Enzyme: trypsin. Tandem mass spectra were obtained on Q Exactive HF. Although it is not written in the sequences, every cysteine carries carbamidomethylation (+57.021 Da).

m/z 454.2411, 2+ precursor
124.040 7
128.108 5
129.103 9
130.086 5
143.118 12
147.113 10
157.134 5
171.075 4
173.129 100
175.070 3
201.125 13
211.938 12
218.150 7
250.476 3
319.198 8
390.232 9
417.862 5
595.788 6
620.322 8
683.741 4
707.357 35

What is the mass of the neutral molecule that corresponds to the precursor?
Using (m/z − 1.00728) × 2, the mass is 906.468 Da.

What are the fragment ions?
y1 (147.11) | y2 (218.15) | y3 (319.20) | y4 (390.23) | y6 (620.32) | y7 (707.36) | b2 (201.13) | y1-18 (129.10) | y1-17 (130.09) | a2 (173.13)

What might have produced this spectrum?
SLSTEATAK (prob. 0.99)